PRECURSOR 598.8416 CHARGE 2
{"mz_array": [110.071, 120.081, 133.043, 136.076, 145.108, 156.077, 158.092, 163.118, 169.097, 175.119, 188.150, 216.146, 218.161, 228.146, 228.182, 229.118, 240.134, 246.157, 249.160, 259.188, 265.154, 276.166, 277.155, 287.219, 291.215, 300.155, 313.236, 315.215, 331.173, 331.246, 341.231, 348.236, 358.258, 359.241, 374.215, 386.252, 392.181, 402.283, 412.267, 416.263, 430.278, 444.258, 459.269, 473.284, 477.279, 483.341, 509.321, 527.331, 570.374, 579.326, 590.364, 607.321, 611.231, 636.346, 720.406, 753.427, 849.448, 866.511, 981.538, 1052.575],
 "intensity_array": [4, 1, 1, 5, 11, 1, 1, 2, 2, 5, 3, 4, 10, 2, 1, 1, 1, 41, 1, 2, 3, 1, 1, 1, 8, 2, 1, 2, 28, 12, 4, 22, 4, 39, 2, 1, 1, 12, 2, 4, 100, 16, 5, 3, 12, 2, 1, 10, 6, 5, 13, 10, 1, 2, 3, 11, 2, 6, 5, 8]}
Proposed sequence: [+144.1021]-ADLYLEGK[+144.1021]
P(correct): 99%
Mods: an iTRAQ 4-plex tag on the N-terminus and an iTRAQ 4-plex tag on K8
Monoisotopic mass: 1195.6692 Da
Matched intensity: 37%
Bond coverage: 7 of 7
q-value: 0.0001
Protein: Isoleucine--tRNA ligase, mitochondrial (Iars2, Q8BIJ6)
Location: 618-625
Organism: Mus musculus
Order not shown by the fragments: none
Fragment matches:
331.17 b(2)
348.24 y(2)
444.26 b(3)
590.36 y(4)
477.28 y(3)
145.11 tag ion
753.43 y(5)
607.32 b(4)
291.22 y(1)
866.51 y(6)
136.08 imm Y
459.27 y(3)-18
579.33 a(4)
981.54 y(7)
416.26 a(3)
216.15 b(1)
188.15 a(1)
720.41 b(5)
300.16 internal-LEG
849.45 b(6)
392.18 internal-DLY

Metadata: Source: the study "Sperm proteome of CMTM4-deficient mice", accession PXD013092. The origin of the sample is Mus musculus. The protease here was trypsin. Acquisition instrument: Q Exactive.